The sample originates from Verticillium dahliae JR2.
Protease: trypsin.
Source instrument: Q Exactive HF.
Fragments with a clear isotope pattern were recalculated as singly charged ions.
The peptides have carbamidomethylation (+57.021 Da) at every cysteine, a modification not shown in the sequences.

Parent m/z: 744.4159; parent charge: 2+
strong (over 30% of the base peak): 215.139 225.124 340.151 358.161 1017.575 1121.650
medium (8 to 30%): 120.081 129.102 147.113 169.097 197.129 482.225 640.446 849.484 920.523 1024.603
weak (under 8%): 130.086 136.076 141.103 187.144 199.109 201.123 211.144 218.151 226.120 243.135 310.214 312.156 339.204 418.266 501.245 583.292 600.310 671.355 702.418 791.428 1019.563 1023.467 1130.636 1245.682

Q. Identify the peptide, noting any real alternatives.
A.
1. ELDLPAFNAVASLK: fairly confident

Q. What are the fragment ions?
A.
* 147.113 = y1
* 418.266 = y4
* 702.418 = y7
* 849.484 = y8
* 920.523 = y9
* 1017.575 = y10
* 1245.682 = y12
* 243.135 = b2
* 358.161 = b3
* 129.102 = y1-H2O
* 130.086 = y1-NH3
* 225.124 = b2-H2O
* 340.151 = b3-H2O
* 215.139 = a2
* 141.103 = internal PA-CO
* 169.097 = internal PA
* 201.123 = internal SL
* 211.144 = internal LP
* 501.245 = internal PAFNA
* 120.081 = imm F

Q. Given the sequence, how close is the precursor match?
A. Since the calculated m/z is 744.4088, the error works out to +9.5 ppm.

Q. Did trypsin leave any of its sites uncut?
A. Count: 0.

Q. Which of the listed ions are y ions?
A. y1, y4, y7, y8, y9, y10 and y12.